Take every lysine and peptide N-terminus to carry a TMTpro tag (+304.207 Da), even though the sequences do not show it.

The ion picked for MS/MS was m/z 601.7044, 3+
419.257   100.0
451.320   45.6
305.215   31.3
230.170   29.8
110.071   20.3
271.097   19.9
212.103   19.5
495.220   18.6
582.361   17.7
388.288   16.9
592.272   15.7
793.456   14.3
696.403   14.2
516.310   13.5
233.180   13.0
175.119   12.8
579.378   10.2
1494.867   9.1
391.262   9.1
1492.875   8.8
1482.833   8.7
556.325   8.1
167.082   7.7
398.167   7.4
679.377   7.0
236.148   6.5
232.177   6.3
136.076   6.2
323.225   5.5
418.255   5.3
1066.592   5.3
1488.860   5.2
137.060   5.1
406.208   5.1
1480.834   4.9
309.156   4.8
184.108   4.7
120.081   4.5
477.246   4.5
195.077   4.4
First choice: KMENIQK
Certainty: 0.90
Also possible: none in contention
PTMs: only the fixed ones
Molecular formula: C61[13C]21H142N14[15N]6O21S
Share of listed intensity explained: 18%
Backbone bonds with an ion: 4 of 6
From protein: Structural maintenance of chromosomes flexible hinge domain-containing protein 1 (SMCHD1, A6NHR9)
Species: Homo sapiens
Order taken from the database: M2-N4
Ions assigned: whole tag = 305.22, y1 = 451.32, b4²⁺ = 556.33, y2 = 579.38, y6 = 1066.59

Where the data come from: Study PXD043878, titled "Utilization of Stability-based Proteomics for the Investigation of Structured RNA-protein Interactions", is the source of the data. The sample analysed here came from Homo sapiens. The sample: strain: LNCaP; material: nuclear lysate. Protein cleavage by trypsin. Instrument used: Orbitrap Exploris 480. Fragmentation used: HCD.